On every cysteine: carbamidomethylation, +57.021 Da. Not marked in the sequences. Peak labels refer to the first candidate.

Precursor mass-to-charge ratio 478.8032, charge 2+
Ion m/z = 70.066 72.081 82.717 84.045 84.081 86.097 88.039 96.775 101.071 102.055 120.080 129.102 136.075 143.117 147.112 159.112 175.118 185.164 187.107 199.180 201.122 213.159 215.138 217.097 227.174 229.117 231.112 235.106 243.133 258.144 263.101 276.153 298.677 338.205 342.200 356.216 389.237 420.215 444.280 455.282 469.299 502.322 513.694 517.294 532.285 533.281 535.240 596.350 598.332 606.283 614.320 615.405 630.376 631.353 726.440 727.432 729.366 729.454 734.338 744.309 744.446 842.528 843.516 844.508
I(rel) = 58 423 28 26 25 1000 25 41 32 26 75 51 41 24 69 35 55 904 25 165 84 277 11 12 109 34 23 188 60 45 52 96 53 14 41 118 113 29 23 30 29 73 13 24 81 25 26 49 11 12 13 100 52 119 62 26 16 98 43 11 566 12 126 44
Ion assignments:
y1 147.112
y2 276.153
y3 389.237
y4 502.322
y5 615.405
y6 744.446
y7 843.516
b2 213.159
b3 342.200
b4 455.282
y1-H2O 129.102
y2-H2O 258.144
y6-H2O 726.440
a2 185.164
int. LL-CO 199.180
int. VE-CO 201.122
int. EL-CO 215.138
int. LL 227.174
int. VE 229.117
int. EL 243.133
int. ELL-H2O 338.205
int. ELL 356.216
int. ELLI 469.299
V immonium 72.081
E-H2O immonium 84.045
K-NH3 immonium 84.081
L/I immonium 86.097
E immonium 102.055
Best hit: LVELLIEK
Posterior probability: 0.99
Molecular formula: C45H81N9O13
Backbone bonds with an ion: 7 of 7
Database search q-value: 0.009
Stretches of unproven order: none

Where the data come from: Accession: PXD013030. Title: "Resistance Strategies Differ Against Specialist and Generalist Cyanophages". Experimental condition: organism: Synechococcus; treatment: cyanophage infection. Proteins were proteolysed with trypsin. For these measurements the instrument was Q Exactive and fragmentation was done by HCD.